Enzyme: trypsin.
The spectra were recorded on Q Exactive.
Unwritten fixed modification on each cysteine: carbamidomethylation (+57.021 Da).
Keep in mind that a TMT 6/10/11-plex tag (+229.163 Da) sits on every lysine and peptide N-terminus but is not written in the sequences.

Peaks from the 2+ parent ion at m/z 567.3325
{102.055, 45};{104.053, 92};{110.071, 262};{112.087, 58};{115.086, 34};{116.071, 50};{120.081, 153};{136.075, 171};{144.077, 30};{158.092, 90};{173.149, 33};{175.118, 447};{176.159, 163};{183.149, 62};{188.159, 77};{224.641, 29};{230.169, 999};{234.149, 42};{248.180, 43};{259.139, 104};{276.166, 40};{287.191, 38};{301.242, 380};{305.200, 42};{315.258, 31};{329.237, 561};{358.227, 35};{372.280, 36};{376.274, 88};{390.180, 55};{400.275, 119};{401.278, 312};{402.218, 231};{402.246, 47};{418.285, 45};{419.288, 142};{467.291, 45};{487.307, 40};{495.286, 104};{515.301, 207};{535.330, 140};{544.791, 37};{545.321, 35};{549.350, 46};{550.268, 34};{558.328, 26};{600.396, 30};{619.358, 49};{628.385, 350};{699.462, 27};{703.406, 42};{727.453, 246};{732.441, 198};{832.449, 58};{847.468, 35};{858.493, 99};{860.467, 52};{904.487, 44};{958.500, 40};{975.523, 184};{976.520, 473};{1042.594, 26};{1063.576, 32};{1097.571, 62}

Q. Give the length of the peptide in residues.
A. Residue count: 8.

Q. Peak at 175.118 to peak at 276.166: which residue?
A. Subtraction gives 101.048, which matches the residue mass of threonine (T) (101.048).

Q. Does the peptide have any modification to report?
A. Negative.

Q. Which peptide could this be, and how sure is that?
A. GDIIVMTR (99%)

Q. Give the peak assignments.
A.
ion	m/z
Imm-M	104.053
Imm-R-NH3	112.087
y1-NH3+	158.092
y1+	175.118
cleaved tag	230.169
y2-NH3+	259.139
y2+	276.166
b1+	287.191
y3-NH3+	390.180
b2+	402.218
a3+	487.307
b3+	515.301
prec-H2O++	558.328
y5+	619.358
b4+	628.385
a5+	699.462
b5+	727.453
y6+	732.441
y7+	847.468
b6+	858.493

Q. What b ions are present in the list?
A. b1, b2, b3, b4, b5 and b6.